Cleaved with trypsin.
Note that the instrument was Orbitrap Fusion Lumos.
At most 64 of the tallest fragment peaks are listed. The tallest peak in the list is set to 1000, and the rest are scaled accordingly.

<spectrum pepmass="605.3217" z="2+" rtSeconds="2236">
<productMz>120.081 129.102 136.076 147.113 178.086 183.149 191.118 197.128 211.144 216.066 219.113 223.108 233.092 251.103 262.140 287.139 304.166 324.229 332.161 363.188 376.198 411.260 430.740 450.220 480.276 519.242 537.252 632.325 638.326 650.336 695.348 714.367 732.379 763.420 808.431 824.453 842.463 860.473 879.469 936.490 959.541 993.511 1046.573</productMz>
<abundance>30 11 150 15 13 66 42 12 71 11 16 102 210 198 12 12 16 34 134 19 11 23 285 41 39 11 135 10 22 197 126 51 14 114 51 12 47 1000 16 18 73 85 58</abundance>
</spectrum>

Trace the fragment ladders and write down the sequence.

The 2+ precursor at m/z 605.3217 corresponds to a neutral mass of 1208.629 Da.

y fragments, read from the C-terminus, starting with one water and one proton (19.018):
y1 147.113: +128.095 = K
y2 262.140: +115.027 = D
y3 363.188: +101.048 = T
y4 450.220: +87.032 = S
y5 537.252: +87.032 = S
y6 650.336: +113.084 = L/I
y7 763.420: +113.084 = L/I
y8 860.473: +97.053 = P
y9 959.541: +99.068 = V
y10 1046.573: +87.032 = S
From the last y ion to the whole peptide (MH+): 163.06 = Y

Sequence matched: YSVPLLSSTDK (theoretical mass 1208.629 Da). The steps do not tell L from I, so the letters chosen there are not shown by the ladders.

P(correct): 99%
Peak annotations:
y1-H2O	129.102
immonium Y	136.076
y1	147.113
PL-CO internal	183.149
VP internal	197.128
PL internal	211.144
a2	223.108
b2-H2O	233.092
b2	251.103
y2	262.140
PLL internal	324.229
b3-H2O	332.161
y3	363.188
PLLS internal	411.260
y8^2+	430.740
y4	450.220
y9^2+	480.276
y5-H2O	519.242
y5	537.252
y6-H2O	632.325
y6	650.336
y7	763.420
y8-H2O	842.463
y8	860.473
y9	959.541
y10	1046.573
Another precursor seems to contribute: AFGGALGGFTTGR, 2+, precursor 606.31. Ions: b2 219.113, y6 638.326, y7 695.348, y8 808.431, y9 879.469, y10 936.490, y11 993.511